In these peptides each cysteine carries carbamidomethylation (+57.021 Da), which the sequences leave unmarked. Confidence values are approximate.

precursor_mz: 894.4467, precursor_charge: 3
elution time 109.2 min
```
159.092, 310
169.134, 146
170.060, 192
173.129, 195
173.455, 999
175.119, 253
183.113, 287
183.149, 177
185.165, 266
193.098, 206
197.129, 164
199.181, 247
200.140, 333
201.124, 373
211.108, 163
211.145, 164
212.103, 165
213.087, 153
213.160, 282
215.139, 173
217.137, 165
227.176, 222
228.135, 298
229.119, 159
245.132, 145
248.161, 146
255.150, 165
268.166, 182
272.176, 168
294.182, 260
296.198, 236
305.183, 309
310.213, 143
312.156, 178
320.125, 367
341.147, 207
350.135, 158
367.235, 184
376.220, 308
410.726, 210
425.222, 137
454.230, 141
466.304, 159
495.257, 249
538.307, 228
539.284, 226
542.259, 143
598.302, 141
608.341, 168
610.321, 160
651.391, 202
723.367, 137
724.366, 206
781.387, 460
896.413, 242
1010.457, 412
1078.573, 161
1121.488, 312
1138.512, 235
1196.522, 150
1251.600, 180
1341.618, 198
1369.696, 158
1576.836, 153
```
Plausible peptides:
#1 ATVNMVGPLVVGYEIQNDGGGAYAGTK (probable, 90%)
Modifications: none | Formula: C117H185N31O39S | Precursor error: +0.6 ppm | Bonds covered: 11 of 26 | Order taken from the database: A1-E14, T26-K27
Fragment assignments: y9 = 781.39, y11 = 1010.46, y12-NH3 = 1121.49, y3 = 305.18, y4 = 376.22, y10 = 896.41, y12 = 1138.51, y5 = 539.28, y8 = 724.37, VGPL internal = 367.24, GPL internal = 268.17, y13 = 1251.60, y6 = 610.32, PLVVG internal = 466.30, GYE internal = 350.14, y2 = 248.16, PLV internal = 310.21, b6-H2O = 598.30

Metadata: The sample was prepared from Fusobacterium nucleatum subsp. nucleatum ATCC 23726. Sample details: strain: ATCC 23726; material: cells; genome: NZ_CP028109.1. The proteins were cleaved with trypsin. Mass spectrometer: Orbitrap Fusion. Fragmentation method: HCD.